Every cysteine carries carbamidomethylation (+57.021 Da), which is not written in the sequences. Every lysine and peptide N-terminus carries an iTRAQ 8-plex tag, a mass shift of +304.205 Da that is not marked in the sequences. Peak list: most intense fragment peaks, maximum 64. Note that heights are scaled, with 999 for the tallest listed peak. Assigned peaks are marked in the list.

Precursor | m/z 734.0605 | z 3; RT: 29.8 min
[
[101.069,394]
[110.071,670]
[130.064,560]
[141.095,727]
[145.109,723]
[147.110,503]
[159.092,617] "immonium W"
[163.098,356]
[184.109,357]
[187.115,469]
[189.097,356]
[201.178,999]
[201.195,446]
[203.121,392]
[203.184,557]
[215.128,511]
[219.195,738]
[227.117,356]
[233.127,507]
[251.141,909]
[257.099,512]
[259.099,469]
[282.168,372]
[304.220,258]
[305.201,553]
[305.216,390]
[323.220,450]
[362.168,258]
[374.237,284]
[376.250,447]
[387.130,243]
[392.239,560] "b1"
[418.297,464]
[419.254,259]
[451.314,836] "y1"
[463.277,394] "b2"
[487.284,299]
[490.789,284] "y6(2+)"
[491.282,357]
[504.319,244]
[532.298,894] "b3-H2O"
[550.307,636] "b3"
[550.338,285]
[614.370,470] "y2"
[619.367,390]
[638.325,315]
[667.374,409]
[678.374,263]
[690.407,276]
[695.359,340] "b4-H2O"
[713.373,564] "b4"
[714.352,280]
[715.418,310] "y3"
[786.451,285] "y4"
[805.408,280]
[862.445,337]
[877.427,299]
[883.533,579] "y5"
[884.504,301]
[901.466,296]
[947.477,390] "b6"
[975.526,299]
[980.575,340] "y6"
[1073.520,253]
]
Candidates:
1. SASYYAWSPPATYK | 0.99
Formula: C90[13C]14H150N22[15N]2O28; Calculated monoisotopic mass: 2199.1462 Da; Intensity explained: 27%; Bond coverage: 11 of 13; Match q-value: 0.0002; Neutral mass: 2199.160 Da

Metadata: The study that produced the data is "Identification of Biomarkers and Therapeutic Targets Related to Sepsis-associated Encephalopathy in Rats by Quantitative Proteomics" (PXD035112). The origin of the sample is Rattus norvegicus. The sample: strain: Sprague-Dawley; material: whole brain tissue; time: 24 h after surgery; mixed groups: cecal ligation and puncture sepsis and sham surgery. Proteolysis: trypsin. For these measurements the instrument was TripleTOF 5600.